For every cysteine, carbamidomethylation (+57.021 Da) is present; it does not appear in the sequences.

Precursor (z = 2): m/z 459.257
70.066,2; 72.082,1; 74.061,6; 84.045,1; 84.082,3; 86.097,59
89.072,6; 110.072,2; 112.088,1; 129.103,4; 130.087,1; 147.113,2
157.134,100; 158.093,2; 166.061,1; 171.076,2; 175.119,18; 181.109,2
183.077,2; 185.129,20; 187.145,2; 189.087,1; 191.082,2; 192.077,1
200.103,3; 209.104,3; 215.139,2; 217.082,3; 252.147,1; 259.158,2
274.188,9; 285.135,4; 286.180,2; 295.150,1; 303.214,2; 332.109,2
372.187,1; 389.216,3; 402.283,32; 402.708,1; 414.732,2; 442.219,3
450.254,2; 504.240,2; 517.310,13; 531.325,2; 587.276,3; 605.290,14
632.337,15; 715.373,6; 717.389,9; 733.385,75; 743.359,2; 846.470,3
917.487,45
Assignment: AITDDVRK - high, 99%
PTMs: none
Formula: C38H68N12O14
Explained intensity: 71%
Backbone bonds with an ion: 7 of 7
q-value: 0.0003
From protein: Heparin-binding hemagglutinin (SRIMR7_16765, A0ABY3Z1H7)
Position in protein: 2-9
Order taken from the database: none
Assignments:
mz,ion
72.08,V immonium
74.06,T immonium
84.08,K-NH3 immonium
86.10,L/I immonium
112.09,R-NH3 immonium
129.10,y1-H2O
130.09,y1-NH3
147.11,y1
157.13,a2
185.13,b2
187.15,internal IT-CO
189.09,internal TD-CO
215.14,internal IT
217.08,internal TD
259.16,y4++
286.18,b3
303.21,y2
332.11,internal TDD
402.28,y3
414.73,y7-H2O++
450.25,p-H2O++
517.31,y4
632.34,y5
715.37,y6-H2O
733.39,y6
846.47,y7

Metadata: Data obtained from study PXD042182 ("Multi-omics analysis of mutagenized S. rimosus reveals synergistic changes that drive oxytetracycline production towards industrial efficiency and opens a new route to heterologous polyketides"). Species of origin: Streptomyces rimosus subsp. rimosus. Proteins were proteolysed with trypsin. Instrument of acquisition: Q Exactive HF. Processing: isotope clusters collapsed and converted to charge 1; other peaks left as measured.